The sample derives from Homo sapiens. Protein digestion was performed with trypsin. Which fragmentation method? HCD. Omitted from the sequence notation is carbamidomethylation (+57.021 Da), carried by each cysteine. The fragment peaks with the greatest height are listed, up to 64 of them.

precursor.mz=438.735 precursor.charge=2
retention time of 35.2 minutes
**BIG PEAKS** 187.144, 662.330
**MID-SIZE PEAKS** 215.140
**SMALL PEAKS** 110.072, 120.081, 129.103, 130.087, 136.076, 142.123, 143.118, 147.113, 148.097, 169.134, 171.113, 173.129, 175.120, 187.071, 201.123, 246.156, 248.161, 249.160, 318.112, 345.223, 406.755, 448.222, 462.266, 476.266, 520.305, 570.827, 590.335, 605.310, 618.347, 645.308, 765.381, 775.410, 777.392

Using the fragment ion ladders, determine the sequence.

Charge 2+ and m/z 438.735 put the neutral mass of the precursor at 875.455 Da.

y series | from C-terminus | start H2O + H+ (19.018):
y1 175.120: +156.102 = R
y2 246.156: +71.036 = A
y3 345.223: +99.067 = V
y4 476.266: +131.043 = M
y5 605.310: +129.044 = E
y6 662.330: +57.020 = G
y7 775.410: +113.080 = L/I
Remaining mass between the last y ion and MH+: 101.05 = T

This spectrum was matched to TIGEMVAR, which has a computed mass of 875.453 Da. The ladders do not distinguish L from I.

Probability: 0.99
Marked peaks: 143.118 [internal IG-CO]; 171.113 [internal IG]; 175.120 [y1]; 187.071 [internal GE]; 187.144 [a2]; 215.140 [b2]; 246.156 [y2]; 318.112 [internal GEM]; 345.223 [y3]; 476.266 [y4]; 605.310 [y5]; 645.308 [y6-NH3]; 662.330 [y6]; 775.410 [y7]